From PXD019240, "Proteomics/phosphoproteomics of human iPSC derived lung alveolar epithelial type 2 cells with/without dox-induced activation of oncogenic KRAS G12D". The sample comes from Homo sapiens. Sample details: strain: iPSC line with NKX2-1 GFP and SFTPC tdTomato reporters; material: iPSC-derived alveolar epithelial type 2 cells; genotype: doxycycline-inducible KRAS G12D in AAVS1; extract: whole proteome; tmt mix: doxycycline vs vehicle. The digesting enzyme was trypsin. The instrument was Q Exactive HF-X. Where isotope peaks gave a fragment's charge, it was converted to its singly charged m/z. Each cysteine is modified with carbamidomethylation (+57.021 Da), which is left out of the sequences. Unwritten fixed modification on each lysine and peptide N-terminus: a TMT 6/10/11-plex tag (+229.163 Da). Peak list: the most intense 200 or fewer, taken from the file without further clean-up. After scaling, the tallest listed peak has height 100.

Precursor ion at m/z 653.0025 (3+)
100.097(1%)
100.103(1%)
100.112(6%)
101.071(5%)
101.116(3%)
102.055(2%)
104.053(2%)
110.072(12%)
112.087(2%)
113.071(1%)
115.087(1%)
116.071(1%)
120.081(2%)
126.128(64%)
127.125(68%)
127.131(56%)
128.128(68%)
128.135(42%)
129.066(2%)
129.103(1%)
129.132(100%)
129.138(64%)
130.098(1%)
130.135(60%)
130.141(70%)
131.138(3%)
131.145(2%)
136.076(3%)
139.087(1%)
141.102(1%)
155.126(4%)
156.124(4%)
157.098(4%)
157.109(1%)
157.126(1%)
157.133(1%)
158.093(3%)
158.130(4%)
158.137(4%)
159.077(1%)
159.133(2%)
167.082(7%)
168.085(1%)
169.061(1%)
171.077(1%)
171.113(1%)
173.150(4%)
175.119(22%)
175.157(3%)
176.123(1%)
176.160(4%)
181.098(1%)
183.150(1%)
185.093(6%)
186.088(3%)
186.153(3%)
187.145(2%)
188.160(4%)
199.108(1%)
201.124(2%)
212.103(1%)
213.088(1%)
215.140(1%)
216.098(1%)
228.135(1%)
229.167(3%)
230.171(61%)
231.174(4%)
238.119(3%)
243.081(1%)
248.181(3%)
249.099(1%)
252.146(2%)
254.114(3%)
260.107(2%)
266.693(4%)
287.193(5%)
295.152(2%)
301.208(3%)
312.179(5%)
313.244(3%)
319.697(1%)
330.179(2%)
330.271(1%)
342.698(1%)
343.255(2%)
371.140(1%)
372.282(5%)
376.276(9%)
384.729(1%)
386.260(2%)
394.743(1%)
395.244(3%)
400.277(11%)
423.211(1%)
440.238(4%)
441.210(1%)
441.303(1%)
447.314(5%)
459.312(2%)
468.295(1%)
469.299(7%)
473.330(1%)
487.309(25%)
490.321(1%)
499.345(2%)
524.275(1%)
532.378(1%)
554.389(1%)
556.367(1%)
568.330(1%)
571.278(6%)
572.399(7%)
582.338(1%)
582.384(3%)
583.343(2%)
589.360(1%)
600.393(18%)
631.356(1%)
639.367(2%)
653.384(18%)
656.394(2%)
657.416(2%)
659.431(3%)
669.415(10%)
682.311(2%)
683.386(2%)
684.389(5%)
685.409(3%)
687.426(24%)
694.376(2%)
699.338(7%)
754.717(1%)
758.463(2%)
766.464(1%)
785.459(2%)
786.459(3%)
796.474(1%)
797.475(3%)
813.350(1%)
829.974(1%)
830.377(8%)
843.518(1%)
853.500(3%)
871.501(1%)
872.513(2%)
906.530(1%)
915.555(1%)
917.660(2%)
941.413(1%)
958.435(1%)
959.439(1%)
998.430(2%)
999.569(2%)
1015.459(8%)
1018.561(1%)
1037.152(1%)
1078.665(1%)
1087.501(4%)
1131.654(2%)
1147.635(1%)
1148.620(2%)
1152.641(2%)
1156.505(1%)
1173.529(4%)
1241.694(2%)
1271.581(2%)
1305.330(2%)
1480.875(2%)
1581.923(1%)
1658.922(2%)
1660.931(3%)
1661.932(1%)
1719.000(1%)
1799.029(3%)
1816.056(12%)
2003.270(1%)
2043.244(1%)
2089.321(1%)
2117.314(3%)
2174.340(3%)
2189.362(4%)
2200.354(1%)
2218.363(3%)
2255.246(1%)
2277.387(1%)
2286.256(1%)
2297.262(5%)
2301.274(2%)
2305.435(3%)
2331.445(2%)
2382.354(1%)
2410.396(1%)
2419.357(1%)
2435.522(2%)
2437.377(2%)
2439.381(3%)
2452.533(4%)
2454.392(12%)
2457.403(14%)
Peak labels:
175.119	y1 +R
312.179	y2 +H
440.238	y3 +Q
571.278	y4 +M
699.338	y5 +Q
830.377	y6 +M
958.435	y7 +Q
1015.459	y8 +G
1173.529	y10 +SA
287.193	b1 +G
400.277	b2 +I
487.309	b3 +S
600.393	b4 +I
687.426	b5 +S
999.569	b9
157.109	y1-H2O
158.093	y1-NH3
295.152	y2-NH3
423.211	y3-NH3
682.311	y5-NH3
813.350	y6-NH3
941.413	y7-NH3
998.430	y8-NH3
1156.505	y10-NH3
469.299	b3-H2O
582.384	b4-H2O
669.415	b5-H2O
766.464	b6-H2O
853.500	b7-H2O
372.282	a2
459.312	a3
572.399	a4
659.431	a5
216.098	internal-SAG
441.210	internal-PSAGQ
101.071	immonium Q
104.053	immonium M
110.072	immonium H
112.087	immonium R-NH3
230.171	tag ion
126.128	reporter
127.125	reporter
127.131	reporter
128.128	reporter
128.135	reporter
129.132	reporter
129.138	reporter
130.135	reporter
130.141	reporter
131.138	reporter
131.145	reporter
176.123	y1 isotope
231.174	tag ion isotope
Ranked matches:
- GISISPSAGQMQMQHR: 99%
Formula: C78[13C]4H138N25[15N]O25S2
Precursor mass error: -0.8 ppm
Intensity explained: 72%
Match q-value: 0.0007
Species: Homo sapiens
Observed mass: 1955.986 Da